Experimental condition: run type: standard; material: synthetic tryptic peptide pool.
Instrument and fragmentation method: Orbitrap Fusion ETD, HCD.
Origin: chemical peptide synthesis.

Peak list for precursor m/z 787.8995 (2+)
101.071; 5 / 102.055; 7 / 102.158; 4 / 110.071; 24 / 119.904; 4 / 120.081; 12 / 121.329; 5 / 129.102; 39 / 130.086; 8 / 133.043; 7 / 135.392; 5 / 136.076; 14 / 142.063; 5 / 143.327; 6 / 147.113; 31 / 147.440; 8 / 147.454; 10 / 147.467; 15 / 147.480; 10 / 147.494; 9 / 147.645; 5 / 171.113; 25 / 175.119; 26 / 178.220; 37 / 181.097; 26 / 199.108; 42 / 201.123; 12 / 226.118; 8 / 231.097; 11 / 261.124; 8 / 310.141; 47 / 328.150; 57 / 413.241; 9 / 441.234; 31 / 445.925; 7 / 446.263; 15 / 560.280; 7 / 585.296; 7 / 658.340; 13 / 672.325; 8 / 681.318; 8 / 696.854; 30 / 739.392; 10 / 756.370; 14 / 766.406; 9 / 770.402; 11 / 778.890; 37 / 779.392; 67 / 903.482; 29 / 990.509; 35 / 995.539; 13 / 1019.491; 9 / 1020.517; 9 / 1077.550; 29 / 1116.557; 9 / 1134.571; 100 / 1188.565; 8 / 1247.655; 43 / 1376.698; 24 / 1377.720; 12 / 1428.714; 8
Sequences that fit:
1) PTELGSSGSALEEGIK, probability 0.99
Calculated mass: 1573.7835 Da | Precursor mass error: +0.6 ppm | Bond coverage: 9 of 15 | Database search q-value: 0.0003 | Neutral mass: 1573.784 Da | Cleavage: one end was not made by the enzyme | Order taken from the database: G8-E12, E13-I15
Assigned peaks:
1134.57: y(12)
779.39: prec-17^2+
328.15: b(3)
310.14: b(3)-18
1247.66: y(13)
199.11: b(2)
129.10: y(1)-18
778.89: prec-18^2+
990.51: y(10)
441.23: b(4)
147.11: y(1)
903.48: y(9)
1077.55: y(11)
181.10: b(2)-18
171.11: a(2)
1376.70: y(14)
446.26: y(4)
1377.72: y(14) 13C
231.10: int TE
739.39: y(15)^2+
1116.56: y(12)-18
413.24: a(4)
1428.71: b(15)
130.09: y(1)-17
672.33: b(7)
102.06: imm E
585.30: b(6)